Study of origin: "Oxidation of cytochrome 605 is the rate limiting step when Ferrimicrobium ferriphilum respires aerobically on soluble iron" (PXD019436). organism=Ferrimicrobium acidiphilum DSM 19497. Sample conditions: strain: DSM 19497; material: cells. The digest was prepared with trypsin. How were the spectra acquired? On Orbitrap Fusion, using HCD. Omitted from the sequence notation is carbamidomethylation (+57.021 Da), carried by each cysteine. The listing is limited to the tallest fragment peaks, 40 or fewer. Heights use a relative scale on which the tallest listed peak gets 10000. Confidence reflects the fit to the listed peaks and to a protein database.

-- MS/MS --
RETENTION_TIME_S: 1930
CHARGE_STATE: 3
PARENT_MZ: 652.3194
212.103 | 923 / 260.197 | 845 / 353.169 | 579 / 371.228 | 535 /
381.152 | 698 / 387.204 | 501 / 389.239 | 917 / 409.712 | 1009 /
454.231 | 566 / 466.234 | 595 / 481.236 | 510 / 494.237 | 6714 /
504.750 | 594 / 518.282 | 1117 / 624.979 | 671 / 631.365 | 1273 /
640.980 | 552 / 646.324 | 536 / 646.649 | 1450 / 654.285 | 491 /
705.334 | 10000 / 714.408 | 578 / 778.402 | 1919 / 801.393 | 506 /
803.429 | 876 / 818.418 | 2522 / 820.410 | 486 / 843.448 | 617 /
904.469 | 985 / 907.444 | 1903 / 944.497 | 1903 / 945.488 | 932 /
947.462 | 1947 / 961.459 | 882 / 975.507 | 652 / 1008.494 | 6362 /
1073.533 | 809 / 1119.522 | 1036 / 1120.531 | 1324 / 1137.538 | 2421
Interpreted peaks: 212.103 internal-PN; 260.197 y2; 353.169 b6²⁺; 371.228 y3-H2O; 381.152 b3; 389.239 y3; 409.712 b7²⁺; 454.231 y7²⁺; 494.237 b4; 504.750 y8²⁺; 518.282 y4; 631.365 y5; 646.649 precursor-NH3³⁺; 654.285 b11-NH3²⁺; 705.334 b6; 714.408 y6-CH4SO; 778.402 y6; 801.393 b7-NH3; 818.418 b7; 843.448 y7-CH4SO; 907.444 y7; 944.497 y8-CH4SO; 947.462 b8; 1008.494 y8; 1073.533 y9-CH4SO; 1119.522 y9-H2O; 1120.531 y9-H2O isotope; 1137.538 y9
Candidates, best first:
  HQDLPNLETEM(ox)LEEIK (prob. 0.99)
Calculated mass: 1953.9354 Da
Mass error: +0.5 ppm
Share of listed intensity explained: 86%
Backbone bonds with an ion: 11 of 15
Species: Ferrimicrobium acidiphilum
Measured neutral mass: 1953.936 Da